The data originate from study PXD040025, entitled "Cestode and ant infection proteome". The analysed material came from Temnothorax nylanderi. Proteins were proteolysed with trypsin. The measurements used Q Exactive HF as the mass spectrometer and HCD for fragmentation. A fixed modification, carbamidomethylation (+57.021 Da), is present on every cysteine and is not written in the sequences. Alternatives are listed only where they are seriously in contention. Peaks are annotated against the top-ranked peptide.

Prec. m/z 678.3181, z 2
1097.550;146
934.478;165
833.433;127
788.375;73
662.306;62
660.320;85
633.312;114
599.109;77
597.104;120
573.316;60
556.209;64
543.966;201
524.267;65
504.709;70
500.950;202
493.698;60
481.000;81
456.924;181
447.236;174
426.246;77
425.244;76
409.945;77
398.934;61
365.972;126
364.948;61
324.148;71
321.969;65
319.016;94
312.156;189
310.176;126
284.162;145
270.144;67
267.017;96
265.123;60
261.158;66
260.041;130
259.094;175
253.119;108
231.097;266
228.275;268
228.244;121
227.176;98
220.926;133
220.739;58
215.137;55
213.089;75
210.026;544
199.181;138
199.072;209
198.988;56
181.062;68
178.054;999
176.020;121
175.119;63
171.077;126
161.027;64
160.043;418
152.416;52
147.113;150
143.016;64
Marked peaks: 147.113 [y1], 310.176 [y2], 447.236 [y3], 633.312 [y4], 833.433 [y6], 934.478 [y7], 1097.550 [y8], 259.094 [b2], 231.097 [a2]
Match: EEYTSLWHYK, probability 99%
PTMs: none; Precursor mass error: +1.7 ppm; Explained intensity: 18%; Backbone bonds with an ion: 7 of 9; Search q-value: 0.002; Peptide ends: one end was not made by the enzyme; Stretches of unproven order: S5-L6